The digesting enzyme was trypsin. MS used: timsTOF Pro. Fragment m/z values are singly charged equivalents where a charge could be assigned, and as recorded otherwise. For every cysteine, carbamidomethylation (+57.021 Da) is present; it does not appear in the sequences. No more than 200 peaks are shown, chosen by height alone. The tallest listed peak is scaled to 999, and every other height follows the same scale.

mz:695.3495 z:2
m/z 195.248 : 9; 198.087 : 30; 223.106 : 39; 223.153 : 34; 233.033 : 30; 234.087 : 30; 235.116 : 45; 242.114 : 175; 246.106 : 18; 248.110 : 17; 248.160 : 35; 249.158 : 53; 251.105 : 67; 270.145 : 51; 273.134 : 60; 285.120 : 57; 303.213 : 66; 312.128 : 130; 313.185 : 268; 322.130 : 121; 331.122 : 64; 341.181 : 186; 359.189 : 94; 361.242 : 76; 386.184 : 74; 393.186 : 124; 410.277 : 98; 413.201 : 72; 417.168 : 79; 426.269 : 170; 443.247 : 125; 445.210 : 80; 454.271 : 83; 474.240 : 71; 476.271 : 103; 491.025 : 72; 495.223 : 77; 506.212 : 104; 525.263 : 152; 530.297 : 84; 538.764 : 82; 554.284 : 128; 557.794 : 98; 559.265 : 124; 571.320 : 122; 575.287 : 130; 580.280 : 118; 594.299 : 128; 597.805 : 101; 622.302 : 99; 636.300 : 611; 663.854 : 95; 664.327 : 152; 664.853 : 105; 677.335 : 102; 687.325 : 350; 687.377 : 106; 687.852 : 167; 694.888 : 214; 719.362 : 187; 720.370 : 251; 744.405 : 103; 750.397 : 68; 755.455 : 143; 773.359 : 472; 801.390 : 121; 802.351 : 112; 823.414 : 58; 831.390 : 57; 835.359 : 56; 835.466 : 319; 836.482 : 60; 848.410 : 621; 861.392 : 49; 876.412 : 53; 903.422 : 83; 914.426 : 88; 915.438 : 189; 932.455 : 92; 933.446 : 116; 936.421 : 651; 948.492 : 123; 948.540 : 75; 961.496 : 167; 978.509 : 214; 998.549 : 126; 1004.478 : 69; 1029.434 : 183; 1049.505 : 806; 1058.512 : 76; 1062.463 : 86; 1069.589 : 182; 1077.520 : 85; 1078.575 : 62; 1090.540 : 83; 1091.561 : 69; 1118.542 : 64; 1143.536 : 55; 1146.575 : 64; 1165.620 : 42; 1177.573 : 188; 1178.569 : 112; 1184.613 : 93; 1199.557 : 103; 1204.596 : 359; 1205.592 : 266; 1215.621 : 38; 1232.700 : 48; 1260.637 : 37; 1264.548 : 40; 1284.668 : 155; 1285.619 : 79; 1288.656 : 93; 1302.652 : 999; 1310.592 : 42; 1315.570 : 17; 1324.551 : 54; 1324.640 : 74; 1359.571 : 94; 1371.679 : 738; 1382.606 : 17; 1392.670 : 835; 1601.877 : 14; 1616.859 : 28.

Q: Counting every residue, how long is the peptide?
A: It has 12 residues.

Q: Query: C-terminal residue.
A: Lysine (K).

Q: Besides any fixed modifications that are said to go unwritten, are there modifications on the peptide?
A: Nope.

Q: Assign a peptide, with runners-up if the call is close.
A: SPGVIYHCDLTK (confidence 90%)

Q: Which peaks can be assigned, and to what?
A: 1302.652 [y11], 1049.505 [y8], 936.421 [y7], 636.300 [y5], 773.359 [y6], 313.185 [a4], 341.181 [b4], 1029.434 [b9], 242.114 [b3], 426.269 [a5], 525.263 [y8^2], 594.299 [y10-H2O^2], 506.212 [b9-H2O^2], 476.271 [y4], 622.302 [b11^2], 914.426 [b8], 530.297 [int(PGVIY)], 454.271 [b5], 1285.619 [y11-NH3], 361.242 [y3], 248.160 [y2]

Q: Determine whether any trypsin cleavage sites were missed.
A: No missed sites.

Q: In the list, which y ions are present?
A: y2, y3, y4, y5, y6, y7, y8 and y11.